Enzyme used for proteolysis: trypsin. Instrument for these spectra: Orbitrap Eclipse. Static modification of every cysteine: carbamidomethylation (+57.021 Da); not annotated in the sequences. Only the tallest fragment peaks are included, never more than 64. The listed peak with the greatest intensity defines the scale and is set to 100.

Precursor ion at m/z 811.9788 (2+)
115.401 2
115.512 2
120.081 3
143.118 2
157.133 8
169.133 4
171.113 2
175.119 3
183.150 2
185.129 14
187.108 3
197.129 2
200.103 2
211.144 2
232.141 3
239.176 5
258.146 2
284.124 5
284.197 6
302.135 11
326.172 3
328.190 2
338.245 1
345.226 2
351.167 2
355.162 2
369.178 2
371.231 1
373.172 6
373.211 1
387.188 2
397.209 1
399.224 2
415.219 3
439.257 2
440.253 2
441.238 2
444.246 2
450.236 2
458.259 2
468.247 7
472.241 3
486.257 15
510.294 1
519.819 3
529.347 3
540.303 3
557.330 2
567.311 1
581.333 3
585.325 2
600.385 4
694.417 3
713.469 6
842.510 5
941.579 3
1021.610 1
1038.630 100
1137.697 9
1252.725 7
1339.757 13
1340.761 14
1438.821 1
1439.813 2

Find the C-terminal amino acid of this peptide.
R (arginine).

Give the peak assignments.
- 175.119: y1
- 232.141: y2
- 345.226: y3
- 529.347: y5
- 600.385: y6
- 713.469: y7
- 842.510: y8
- 941.579: y9
- 1038.630: y10
- 519.819: y10 2+
- 1137.697: y11
- 1252.725: y12
- 1339.757: y13
- 1438.821: y14
- 185.129: b2
- 284.197: b3
- 371.231: b4
- 486.257: b5
- 585.325: b6
- 1021.610: y10-NH3
- 468.247: b5-H2O
- 567.311: b6-H2O
- 157.133: a2
- 458.259: a5
- 557.330: a6
- 143.118: internal AV-CO
- 169.133: internal VP-CO
- 171.113: internal AV
- 187.108: internal VS
- 197.129: internal VP
- 258.146: internal AVS
- 284.124: internal VSD-H2O
- 302.135: internal VSD
- 326.172: internal PVE
- 373.172: internal AVSD
- 439.257: internal PVEL
- 510.294: internal PVELA
- 581.333: internal PVELAA
- 1340.761: y13 M+1
- 1439.813: y14 M+1

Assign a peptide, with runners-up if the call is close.
LAVSDVPVELAALIGR (high)

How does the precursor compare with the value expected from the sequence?
The deviation from the calculated m/z of 811.9774 is +1.7 ppm.

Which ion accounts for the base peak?
For m/z 1038.630, the assignment is y10: the last 10 residues (PVELAALIGR), charge 1+.

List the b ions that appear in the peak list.
b2, b3, b4, b5 and b6.

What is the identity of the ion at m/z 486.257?
You are looking at b5 at m/z 486.257, which corresponds to the first 5 residues (LAVSD), charge 1+.